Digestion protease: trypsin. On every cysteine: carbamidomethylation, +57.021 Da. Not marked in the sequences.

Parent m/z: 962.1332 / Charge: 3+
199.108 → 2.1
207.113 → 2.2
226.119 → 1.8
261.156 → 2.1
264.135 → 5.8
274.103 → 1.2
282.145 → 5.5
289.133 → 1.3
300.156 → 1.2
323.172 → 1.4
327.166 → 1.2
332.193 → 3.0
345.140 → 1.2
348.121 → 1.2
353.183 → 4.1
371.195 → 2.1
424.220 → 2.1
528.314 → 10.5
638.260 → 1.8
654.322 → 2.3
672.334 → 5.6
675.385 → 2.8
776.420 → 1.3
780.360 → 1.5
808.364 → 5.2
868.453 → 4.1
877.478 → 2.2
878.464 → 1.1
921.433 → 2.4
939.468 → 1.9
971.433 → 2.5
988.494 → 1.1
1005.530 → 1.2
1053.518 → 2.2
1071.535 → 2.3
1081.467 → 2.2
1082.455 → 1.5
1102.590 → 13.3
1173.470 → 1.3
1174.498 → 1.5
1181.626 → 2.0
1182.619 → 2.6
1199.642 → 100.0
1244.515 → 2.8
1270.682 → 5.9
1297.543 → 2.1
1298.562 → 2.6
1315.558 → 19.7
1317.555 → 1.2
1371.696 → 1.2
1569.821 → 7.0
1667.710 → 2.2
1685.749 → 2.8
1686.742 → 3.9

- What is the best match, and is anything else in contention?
  SFCKDGIYSDAAPTTAPPQTTFPVANK (confidence 99%)

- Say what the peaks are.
  int PT at 199.108; a2 at 207.113; int PQ at 226.119; y2 at 261.156; int SDA at 274.103; int PTT-H2O at 282.145; int CK at 289.133; int PTT at 300.156; int PPQ at 323.172; int PQT at 327.166; y3 at 332.193; int SDAA at 345.140; int APTT at 371.195; int PPQT at 424.220; y5 at 528.314; b5 at 638.260; int PPQTTF at 672.334; y6 at 675.385; y7 at 776.420; b7 at 808.364; y8 at 877.478; b8 at 971.433; y9-NH3 at 988.494; y9 at 1005.530; y10 at 1102.590; b10 at 1173.470; y11-H2O at 1181.626; y11-NH3 at 1182.619; y11 at 1199.642; b11 at 1244.515; y12 at 1270.682; b12-H2O at 1297.543; b12 at 1315.558; y15 at 1569.821; b16-H2O at 1667.710; b16 at 1685.749; b16 M+1 at 1686.742

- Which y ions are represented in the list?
  y2, y3, y5, y6, y7, y8, y9, y10, y11, y12 and y15.

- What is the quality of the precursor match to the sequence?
  The m/z should be 962.1322 in theory, so the error is +1.0 ppm.